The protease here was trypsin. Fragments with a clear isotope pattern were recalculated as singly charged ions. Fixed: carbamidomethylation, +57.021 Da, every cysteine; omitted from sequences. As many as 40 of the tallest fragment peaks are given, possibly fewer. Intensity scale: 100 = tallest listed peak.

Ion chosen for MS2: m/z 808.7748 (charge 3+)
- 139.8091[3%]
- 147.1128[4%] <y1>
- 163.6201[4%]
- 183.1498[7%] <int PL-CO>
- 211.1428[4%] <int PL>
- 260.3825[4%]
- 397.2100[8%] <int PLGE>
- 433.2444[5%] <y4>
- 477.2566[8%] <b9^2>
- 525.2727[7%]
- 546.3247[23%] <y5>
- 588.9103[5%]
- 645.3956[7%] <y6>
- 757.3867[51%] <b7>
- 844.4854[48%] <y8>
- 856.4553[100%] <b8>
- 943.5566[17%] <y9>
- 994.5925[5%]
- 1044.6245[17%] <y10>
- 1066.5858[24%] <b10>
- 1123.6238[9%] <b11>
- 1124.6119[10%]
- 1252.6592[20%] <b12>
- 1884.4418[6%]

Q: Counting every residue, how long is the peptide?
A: The peptide has 23 residues.

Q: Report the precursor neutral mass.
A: Neutral mass = 3 × (m/z − 1.00728) = 2423.303 Da.

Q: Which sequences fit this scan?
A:
  AALRTEDVPLGEQTVAQVLQSAK	99%

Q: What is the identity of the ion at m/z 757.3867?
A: The peak at m/z 757.3867 comes from b7, that is, the first 7 residues (AALRTED), charge 1+.

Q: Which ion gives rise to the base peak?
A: At m/z 856.4553 the ion is b8, which denotes the first 8 residues (AALRTEDV), charge 1+.